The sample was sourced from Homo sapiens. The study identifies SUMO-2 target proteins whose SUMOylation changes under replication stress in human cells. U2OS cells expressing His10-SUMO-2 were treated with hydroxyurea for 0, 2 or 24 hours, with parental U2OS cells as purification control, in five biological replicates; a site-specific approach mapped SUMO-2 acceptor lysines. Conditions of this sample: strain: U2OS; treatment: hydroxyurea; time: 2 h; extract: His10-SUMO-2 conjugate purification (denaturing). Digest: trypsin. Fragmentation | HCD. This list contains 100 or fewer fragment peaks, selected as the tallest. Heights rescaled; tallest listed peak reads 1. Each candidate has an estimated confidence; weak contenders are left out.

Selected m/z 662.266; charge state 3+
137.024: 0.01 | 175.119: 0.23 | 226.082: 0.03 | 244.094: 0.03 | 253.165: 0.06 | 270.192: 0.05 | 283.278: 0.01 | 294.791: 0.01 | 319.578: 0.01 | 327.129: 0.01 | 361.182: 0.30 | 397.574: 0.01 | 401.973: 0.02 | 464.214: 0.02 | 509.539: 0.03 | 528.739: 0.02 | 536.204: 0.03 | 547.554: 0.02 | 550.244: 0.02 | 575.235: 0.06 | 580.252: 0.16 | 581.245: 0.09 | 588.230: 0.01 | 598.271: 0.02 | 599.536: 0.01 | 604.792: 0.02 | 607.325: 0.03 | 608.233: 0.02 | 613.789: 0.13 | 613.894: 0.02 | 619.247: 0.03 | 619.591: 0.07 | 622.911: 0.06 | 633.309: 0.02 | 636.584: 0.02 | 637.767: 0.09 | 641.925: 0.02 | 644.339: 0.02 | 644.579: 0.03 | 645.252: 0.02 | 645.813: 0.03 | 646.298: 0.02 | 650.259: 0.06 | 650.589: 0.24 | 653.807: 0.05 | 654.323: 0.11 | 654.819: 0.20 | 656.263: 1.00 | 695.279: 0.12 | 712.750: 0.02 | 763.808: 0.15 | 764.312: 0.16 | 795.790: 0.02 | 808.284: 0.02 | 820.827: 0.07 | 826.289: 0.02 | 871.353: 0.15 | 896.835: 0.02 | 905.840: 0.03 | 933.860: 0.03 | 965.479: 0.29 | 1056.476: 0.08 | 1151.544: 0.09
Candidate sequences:
- ENTNHDDSSRDSYSSDR (prob. 0.99)
Chemical formula: C75H113N27O37 | Monoisotopic mass: 1983.7791 Da | Backbone bonds with an ion: 8 of 16 | Protein: Chromodomain-helicase-DNA-binding protein 1 (CHD1, O14646) | Precursor neutral mass: 1983.776 Da | Stretches of unproven order: E1-N2, S8-Y13, S14-D16
Fragment ions: 175.119: y1, 226.082: b2-H2O, 244.094: b2, 327.129: b3-H2O, 464.214: y4, 547.554: y14 3+, 580.252: y10 2+, 637.767: y11 2+, 656.263: prec-H2O 3+, 695.279: y12 2+, 763.808: y13 2+, 764.312: y13 2+ 13C, 808.284: b7-H2O, 820.827: y14 2+, 826.289: b7, 871.353: y15 2+, 896.835: b16-H2O 2+, 905.840: b16 2+